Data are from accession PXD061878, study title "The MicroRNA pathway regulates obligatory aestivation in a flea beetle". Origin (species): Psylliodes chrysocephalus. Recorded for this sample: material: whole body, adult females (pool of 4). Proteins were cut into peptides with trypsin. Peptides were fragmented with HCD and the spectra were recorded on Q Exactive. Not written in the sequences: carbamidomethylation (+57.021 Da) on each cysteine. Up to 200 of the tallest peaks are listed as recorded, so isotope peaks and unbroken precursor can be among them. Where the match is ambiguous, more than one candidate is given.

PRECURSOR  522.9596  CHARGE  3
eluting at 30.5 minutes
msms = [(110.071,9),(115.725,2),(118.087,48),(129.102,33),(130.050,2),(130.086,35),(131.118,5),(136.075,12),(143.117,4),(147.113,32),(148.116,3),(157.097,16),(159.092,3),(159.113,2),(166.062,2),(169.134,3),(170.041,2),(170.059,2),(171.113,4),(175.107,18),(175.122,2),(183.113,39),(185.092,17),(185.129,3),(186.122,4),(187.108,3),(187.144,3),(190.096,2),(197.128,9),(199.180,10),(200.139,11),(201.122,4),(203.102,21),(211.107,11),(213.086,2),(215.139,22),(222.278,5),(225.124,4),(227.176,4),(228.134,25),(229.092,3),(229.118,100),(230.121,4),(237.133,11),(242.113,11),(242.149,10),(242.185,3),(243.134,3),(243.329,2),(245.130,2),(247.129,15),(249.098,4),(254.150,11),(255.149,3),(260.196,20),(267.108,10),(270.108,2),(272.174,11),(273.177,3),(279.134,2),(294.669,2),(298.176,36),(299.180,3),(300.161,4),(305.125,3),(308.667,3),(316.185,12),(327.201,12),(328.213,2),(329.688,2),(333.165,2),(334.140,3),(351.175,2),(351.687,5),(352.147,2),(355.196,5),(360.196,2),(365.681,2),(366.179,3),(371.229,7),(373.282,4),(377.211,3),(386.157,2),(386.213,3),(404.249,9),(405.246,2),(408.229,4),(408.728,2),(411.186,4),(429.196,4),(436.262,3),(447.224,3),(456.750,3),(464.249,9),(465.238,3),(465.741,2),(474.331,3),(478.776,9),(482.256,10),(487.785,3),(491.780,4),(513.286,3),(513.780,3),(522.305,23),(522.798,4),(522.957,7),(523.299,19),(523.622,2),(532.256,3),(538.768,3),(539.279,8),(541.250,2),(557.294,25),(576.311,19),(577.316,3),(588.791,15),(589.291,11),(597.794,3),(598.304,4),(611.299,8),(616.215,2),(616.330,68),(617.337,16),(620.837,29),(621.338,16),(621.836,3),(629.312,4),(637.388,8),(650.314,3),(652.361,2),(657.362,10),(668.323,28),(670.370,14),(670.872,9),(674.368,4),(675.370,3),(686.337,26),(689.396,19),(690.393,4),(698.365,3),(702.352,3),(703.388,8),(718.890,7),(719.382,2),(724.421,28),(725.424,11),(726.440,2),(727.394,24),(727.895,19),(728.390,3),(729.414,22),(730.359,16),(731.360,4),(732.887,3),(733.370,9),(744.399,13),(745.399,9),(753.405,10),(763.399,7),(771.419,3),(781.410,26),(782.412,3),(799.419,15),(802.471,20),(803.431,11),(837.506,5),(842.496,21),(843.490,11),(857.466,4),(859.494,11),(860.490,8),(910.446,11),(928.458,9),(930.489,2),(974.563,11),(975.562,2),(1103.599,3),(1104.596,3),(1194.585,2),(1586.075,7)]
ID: LNVHEHISYTLLK
Probability: 99%
Alternative assignments: none close
Modifications: none
Theoretical neutral mass: 1565.8566 Da
Bonds covered: 12 of 12
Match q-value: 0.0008
Taxon: Psylliodes chrysocephalus
Neutral mass: 1565.857 Da
Cleavage: one end was not made by the enzyme
Residues whose order the peaks leave open: none
Annotated peaks:
| m/z | ion |
|---|---|
| 110.07 | imm H |
| 129.10 | y1-H2O |
| 130.09 | y1-NH3 |
| 136.08 | imm Y |
| 147.11 | y1 |
| 148.12 | y1 isotope |
| 187.14 | y3++ |
| 200.14 | a2 |
| 211.11 | b2-NH3 |
| 228.13 | b2 |
| 242.19 | y2-H2O |
| 260.20 | y2 |
| 327.20 | b3 |
| 334.14 | SYT-H2O internal |
| 351.18 | NVH internal |
| 352.15 | SYT internal |
| 365.68 | b6++ |
| 366.18 | VHE internal |
| 373.28 | y3 |
| 474.33 | y4 |
| 478.78 | y8-H2O++ |
| 487.79 | y8++ |
| 522.96 | precursor+++ |
| 538.77 | b9-NH3++ |
| 588.79 | b10-H2O++ |
| 589.29 | b10-H2O++ isotope |
| 597.79 | b10++ |
| 620.84 | y10++ |
| 621.34 | y10++ isotope |
| 621.84 | y10++ 2nd isotope |
| 637.39 | y5 |
| 670.37 | y11++ |
| 670.87 | y11++ isotope |
| 718.89 | y12-NH3++ |
| 724.42 | y6 |
| 725.42 | y6 isotope |
| 727.39 | y12++ |
| 727.90 | y12++ isotope |
| 728.39 | y12++ 2nd isotope |
| 730.36 | b6 |
| 731.36 | b6 isotope |
| 837.51 | y7 |
| 930.49 | b8 |
| 974.56 | y8 |
| 975.56 | y8 isotope |
| 1103.60 | y9 |
| 1104.60 | y9 isotope |
| 1194.59 | b10 |